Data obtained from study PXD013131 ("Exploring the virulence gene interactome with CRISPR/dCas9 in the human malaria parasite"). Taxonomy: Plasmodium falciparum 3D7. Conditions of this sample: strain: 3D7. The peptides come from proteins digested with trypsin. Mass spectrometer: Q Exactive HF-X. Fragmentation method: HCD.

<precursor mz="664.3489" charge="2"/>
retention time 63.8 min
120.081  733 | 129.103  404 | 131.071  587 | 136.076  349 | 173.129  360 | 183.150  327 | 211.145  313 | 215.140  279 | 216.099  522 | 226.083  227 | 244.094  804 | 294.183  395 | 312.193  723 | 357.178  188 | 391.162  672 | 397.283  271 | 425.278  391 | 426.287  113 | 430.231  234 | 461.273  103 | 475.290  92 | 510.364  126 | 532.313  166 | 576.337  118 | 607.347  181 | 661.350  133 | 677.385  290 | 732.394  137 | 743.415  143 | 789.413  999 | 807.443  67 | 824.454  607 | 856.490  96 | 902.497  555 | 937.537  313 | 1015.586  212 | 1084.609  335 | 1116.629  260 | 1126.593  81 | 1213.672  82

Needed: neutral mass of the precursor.
Taking the proton mass 1.00728 off the m/z and then multiplying by 2 gives 1326.683 Da.

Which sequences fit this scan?
NEFLFTTNTLK, 0.99

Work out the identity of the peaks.
244.094 b2, 120.081 imm(F), 391.162 b3, 824.454 y7, 216.099 a2, 129.103 y1-H2O, 1084.609 y9, 937.537 y8, 677.385 y6, 430.231 internal-TNTL, 226.083 b2-H2O, 576.337 y5, 475.290 y4

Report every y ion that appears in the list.
y4, y5, y6, y7, y8 and y9.

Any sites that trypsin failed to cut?
No, none.

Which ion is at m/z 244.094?
m/z 244.094 represents b2, namely the first 2 residues (NE), charge 1+.